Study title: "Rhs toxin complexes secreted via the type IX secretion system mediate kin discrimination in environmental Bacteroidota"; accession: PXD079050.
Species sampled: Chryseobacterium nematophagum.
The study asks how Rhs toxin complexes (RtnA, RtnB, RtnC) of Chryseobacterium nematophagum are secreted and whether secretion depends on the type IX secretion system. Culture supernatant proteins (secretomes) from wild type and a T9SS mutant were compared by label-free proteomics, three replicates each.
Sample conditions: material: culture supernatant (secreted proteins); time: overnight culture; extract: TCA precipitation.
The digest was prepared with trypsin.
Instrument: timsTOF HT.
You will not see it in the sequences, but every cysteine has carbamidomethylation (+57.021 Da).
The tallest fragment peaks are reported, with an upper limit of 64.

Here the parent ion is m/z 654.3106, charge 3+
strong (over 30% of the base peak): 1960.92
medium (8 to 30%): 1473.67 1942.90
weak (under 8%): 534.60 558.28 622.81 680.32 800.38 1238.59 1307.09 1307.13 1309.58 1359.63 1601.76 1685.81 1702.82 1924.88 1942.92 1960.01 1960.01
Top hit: [-17.0265]-QFTKNDEERHEEFIR [90%]
Matched intensity: 83%
Neutral mass: 1959.910 Da
Residues whose order the peaks leave open: Q1-F2, E8-R15
Peak annotations: y12+++ = 534.60; y8++ = 558.28; y9++ = 622.81; y10++ = 680.32; y10 = 1359.63; y11 = 1473.67; y12 = 1601.76; y13-NH3 = 1685.81; y13 = 1702.82; prec = 1960.92